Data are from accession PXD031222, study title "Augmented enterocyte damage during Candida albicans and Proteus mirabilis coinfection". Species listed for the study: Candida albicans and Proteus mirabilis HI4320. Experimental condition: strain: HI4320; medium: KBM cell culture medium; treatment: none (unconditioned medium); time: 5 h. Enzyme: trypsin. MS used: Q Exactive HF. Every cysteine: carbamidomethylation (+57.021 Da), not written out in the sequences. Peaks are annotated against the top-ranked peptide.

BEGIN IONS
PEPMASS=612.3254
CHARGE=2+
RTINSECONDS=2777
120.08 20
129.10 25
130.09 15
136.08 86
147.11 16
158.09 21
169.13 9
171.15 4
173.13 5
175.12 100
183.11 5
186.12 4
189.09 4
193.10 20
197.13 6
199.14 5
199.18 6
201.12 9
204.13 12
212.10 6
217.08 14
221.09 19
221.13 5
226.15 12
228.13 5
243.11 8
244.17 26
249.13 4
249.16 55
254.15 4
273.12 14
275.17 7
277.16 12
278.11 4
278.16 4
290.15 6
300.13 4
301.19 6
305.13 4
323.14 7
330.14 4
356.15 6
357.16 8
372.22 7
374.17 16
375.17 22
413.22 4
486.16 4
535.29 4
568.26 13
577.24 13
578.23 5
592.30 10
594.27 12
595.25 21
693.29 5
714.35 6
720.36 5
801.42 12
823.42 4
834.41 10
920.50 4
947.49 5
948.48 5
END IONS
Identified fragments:
147.11  y1 +K
244.17  y2 +P
372.22  y4 +GA
535.29  y5 +Y
592.30  y6 +G
720.36  y7 +Q
834.41  y8 +N
947.49  y9 +I
277.16  b2 +YL
129.10  y1-H2O
130.09  y1-NH3
226.15  y2-H2O
249.16  a2
278.11  GYG internal
300.13  NQG internal
413.22  INQG internal
136.08  Y immonium
Putative peptide: YLINQGYGAPK 99%
Mods: none
Formula: C57H86N14O16
Theoretical neutral mass: 1222.6346 Da
Matched intensity: 38%
Source protein: Protease II (Oligopeptidase B) (ptrB, B4EY63)
Location: 511-521
Taxon: Proteus mirabilis
Observed mass: 1222.636 Da